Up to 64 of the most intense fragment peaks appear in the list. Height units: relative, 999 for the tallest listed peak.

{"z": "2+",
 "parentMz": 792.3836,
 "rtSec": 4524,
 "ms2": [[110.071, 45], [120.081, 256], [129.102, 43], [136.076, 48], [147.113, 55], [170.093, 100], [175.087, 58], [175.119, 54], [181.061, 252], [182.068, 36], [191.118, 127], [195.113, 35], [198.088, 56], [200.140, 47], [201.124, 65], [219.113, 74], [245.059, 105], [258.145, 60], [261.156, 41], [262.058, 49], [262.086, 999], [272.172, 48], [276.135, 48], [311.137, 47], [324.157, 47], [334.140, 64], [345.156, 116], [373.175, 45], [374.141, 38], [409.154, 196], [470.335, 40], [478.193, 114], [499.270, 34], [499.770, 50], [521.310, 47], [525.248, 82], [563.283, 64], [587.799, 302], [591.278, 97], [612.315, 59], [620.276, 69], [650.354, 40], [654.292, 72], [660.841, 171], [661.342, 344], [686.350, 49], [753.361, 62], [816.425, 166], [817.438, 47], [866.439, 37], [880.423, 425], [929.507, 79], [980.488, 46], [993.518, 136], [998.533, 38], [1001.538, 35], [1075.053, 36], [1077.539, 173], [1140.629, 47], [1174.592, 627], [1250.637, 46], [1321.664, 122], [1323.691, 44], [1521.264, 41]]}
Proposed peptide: NM(ox)FPPNLVEAC(cam)FK at M+1, 90%
PTMs: oxidation on M2 and carbamidomethylation on C11; Calculated monoisotopic mass: 1581.7320 Da; Intensity explained: 49%
Fragment assignments: [(120.081, "imm F"), (129.102, "y1-H2O+"), (147.113, "y1+"), (195.113, "internal-PP"), (198.088, "b2-CH4SO+"), (245.059, "b2-NH3+"), (262.086, "b2+"), (345.156, "b3-CH4SO+"), (409.154, "b3+"), (521.310, "internal-PPNLV"), (525.248, "y4+"), (587.799, "y10++"), (650.354, "internal-PPNLVE"), (654.292, "y5+"), (753.361, "y6+"), (866.439, "y7+"), (980.488, "y8+"), (1077.539, "y9+"), (1174.592, "y10+"), (1321.664, "y11+")]
Likely also present: AFDSGIIPM(ox)EFVNK/2 at m/z 792.39, with b2+ 219.113, y2+ 261.156, b3+ 334.140, b5+ 478.193, b6+ 591.278, y7+ 880.423, y11+ 1250.637

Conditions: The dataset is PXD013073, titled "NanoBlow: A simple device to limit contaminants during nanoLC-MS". Sample from Mus musculus. The sample: material: brain tryptic digest; dose: 100 ng peptide injected. Proteins were proteolysed with trypsin. Data were collected with HCD fragmentation on Q Exactive.